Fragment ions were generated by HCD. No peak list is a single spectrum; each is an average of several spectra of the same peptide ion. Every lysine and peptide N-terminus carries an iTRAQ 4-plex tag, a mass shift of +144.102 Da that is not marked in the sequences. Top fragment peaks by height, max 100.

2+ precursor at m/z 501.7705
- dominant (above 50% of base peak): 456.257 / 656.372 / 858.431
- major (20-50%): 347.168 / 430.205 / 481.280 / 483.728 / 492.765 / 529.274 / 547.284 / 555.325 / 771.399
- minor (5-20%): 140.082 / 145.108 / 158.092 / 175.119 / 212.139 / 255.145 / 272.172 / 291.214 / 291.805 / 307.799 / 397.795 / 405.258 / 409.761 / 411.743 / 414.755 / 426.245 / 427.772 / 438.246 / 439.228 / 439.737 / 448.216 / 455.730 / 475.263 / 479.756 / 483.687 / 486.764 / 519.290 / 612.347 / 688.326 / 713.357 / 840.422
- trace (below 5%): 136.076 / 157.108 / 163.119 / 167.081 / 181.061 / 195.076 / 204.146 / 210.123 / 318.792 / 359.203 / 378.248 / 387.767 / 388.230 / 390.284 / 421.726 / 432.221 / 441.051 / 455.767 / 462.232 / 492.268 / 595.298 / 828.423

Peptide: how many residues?
It contains 8 residues.

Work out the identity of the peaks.
175.119,y1 +R
272.172,y2 +P
359.203,y3 +S
456.257,y4 +P
555.325,y5 +V
656.372,y6 +T
771.399,y7 +D
347.168,b2 +SD
448.216,b3 +T
547.284,b4 +V
828.423,b7 +PSP
157.108,y1-H2O
158.092,y1-NH3
255.145,y2-NH3
438.246,y4-H2O
439.228,y4-NH3
430.205,b3-H2O
529.274,b4-H2O
713.357,b6-H2O
204.146,a1
519.290,a4
492.765,precursor-H2O++
145.108,intact tag

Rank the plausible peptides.
SDTVPSPR, probability 0.99

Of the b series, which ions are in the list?
b2, b3, b4 and b7.

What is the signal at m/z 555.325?
It is y5 at m/z 555.325: the last 5 residues (VPSPR), charge 1+.